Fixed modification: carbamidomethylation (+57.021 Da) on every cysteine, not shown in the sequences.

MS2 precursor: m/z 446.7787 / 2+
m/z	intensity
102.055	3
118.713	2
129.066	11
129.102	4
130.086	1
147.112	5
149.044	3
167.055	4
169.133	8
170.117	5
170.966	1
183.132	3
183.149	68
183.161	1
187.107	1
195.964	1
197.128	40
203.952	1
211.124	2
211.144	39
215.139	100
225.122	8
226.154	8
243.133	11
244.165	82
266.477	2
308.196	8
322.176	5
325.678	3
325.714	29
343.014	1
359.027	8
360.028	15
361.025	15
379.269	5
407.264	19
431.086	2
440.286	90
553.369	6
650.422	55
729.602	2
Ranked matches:
- EIPIPVPK, almost certain, 98%
Calculated mass: 891.5430 Da | Mass error: -0.1 ppm | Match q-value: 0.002 | Observed mass: 891.543 Da
Marked peaks: 102.055 = a1, 129.102 = y1-H2O, 130.086 = y1-NH3, 147.112 = y1, 169.133 = internal PV-CO, 183.149 = internal IP-CO, 197.128 = internal PV, 211.144 = internal IP, 215.139 = a2, 225.122 = b2-H2O, 226.154 = y2-H2O, 243.133 = b2, 244.165 = y2, 308.196 = internal PIP, 322.176 = b3-H2O, 325.714 = y6^2, 407.264 = internal PIPV, 440.286 = y4, 553.369 = y5, 650.422 = y6

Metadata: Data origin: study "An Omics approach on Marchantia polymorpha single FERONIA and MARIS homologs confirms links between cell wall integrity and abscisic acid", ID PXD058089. Material from Marchantia polymorpha was analysed. Sample conditions: run type: fraction series; material: thallus with rhizoids; pooled conditions: Tak-1, Tak-2, Mpfer-1, Mpmri-1; extract: strong cation exchange fractionation; fraction: SCX fraction 5. The protein sample was treated with trypsin for digestion. The measurements used Q Exactive Plus as the mass spectrometer and HCD for fragmentation.